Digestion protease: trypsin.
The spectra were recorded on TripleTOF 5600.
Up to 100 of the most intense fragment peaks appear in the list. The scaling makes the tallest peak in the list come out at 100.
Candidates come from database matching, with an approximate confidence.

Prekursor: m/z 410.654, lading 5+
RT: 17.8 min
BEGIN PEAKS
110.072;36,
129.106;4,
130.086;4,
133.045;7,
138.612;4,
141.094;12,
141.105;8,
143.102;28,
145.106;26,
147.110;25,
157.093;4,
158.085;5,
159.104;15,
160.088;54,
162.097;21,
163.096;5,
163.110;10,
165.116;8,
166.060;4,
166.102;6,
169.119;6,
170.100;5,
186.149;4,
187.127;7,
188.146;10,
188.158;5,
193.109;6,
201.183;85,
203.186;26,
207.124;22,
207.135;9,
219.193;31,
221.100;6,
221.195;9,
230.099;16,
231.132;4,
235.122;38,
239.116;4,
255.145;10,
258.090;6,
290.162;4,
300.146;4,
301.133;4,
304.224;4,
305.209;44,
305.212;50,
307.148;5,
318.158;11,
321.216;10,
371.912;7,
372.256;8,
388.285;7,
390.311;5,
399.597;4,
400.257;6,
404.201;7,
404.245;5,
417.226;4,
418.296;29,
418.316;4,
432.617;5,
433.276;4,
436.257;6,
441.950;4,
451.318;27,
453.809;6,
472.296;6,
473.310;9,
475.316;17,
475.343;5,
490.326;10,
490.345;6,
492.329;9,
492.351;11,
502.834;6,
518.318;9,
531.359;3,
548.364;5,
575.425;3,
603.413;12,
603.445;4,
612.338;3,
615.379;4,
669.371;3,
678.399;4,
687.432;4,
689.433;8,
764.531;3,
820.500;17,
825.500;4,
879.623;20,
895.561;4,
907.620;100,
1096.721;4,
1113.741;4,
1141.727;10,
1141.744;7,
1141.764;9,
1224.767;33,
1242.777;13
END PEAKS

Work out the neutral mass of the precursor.
Multiplying (m/z − 1.00728) by 5 gives a neutral mass of 2048.234 Da.

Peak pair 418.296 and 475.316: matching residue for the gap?
Gap: 57.020 | Match: glycine (G) | Residue mass: 57.021

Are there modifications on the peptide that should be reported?
Yes, this peptide has an iTRAQ 8-plex tag on the N-terminus, an iTRAQ 8-plex tag on K3, carbamidomethylation on C9 and an iTRAQ 8-plex tag on K10.

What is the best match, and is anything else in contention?
[iTRAQ8plex]-IGK[iTRAQ8plex]PHTVPC[Carbamidomethyl]K[iTRAQ8plex] [99%]

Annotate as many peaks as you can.
451.318 [y1]; 418.296 [b1]; 475.316 [b2]; 907.620 [b3]; 502.834 [b4^2+]; 1141.727 [b5]; 1242.777 [b6]; 1224.767 [b6-H2O]; 879.623 [a3]; 1113.741 [a5]; 110.072 [H immonium]; 305.212 [tag ion]

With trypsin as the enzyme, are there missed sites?
Zero missed sites.

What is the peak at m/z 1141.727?
That peak, m/z 1141.727, is b5: the first 5 residues (IGKPH), charge 1+.